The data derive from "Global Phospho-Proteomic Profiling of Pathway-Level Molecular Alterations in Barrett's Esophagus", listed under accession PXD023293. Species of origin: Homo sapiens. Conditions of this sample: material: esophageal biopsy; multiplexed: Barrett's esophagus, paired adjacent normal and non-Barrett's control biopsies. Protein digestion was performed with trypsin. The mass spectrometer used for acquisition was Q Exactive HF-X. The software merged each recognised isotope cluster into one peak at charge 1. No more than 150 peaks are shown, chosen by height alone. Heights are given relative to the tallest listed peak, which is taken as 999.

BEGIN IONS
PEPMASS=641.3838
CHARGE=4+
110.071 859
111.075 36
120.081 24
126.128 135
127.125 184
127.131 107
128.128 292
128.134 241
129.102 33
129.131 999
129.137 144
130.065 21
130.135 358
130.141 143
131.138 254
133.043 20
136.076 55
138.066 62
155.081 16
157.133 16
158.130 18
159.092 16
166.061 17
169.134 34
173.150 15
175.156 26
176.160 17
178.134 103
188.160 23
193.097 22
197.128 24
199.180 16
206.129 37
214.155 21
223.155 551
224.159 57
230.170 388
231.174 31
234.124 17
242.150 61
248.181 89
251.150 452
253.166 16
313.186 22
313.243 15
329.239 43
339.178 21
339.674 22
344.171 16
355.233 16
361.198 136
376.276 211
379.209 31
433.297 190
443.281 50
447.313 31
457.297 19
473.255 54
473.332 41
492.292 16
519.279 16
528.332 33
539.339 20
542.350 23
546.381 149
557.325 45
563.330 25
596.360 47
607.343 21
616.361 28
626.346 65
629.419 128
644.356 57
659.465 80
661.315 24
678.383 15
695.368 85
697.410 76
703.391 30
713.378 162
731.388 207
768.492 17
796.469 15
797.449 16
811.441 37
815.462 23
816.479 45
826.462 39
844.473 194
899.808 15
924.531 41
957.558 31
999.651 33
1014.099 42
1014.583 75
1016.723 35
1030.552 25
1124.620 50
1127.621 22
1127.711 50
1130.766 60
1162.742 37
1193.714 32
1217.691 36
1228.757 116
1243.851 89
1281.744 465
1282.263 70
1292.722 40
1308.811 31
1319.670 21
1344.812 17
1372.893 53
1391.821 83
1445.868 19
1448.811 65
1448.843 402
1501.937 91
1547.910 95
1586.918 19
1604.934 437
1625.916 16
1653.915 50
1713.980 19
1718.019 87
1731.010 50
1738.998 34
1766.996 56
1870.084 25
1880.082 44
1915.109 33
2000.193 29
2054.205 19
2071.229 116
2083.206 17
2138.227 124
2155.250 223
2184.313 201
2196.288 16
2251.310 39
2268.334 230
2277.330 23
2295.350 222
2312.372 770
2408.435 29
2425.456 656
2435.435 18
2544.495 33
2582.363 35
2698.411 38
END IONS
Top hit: HLQLAIRNDEELNK[+229.1629]LLGK[+229.1629] 0.99
Modifications: a TMT 6/10/11-plex tag on K14 and a TMT 6/10/11-plex tag on K18
Chemical formula: C108[13C]8H198N30[15N]2O32
Monoisotopic mass: 2561.5059 Da
Residues the ladder does not order: I6-R7, N8-D9
Fragment annotation:
376.276,y1
433.297,y2
546.381,y3
659.465,y4
1016.723,y5
1130.766,y6
1243.851,y7
1372.893,y8
1501.937,y9
1731.010,y11
2000.193,y13
2071.229,y14
2184.313,y15
2312.372,y16
2425.456,y17
251.150,b2
379.209,b3
492.292,b4
563.330,b5
1319.670,b11
1713.980,y11-NH3
1870.084,y12-NH3
2054.205,y14-NH3
2295.350,y16-NH3
2408.435,y17-NH3
361.198,b3-H2O
223.155,a2
214.155,int. LQ-CO
242.150,int. LQ
313.186,int. QLA
355.233,int. LQL
110.071,imm H
230.170,tag ion
126.128,reporter ion
127.125,reporter ion
127.131,reporter ion
128.128,reporter ion
128.134,reporter ion
129.131,reporter ion
129.137,reporter ion
130.135,reporter ion
130.141,reporter ion
131.138,reporter ion
111.075,imm H+i
224.159,a2+i
231.174,tag ion+i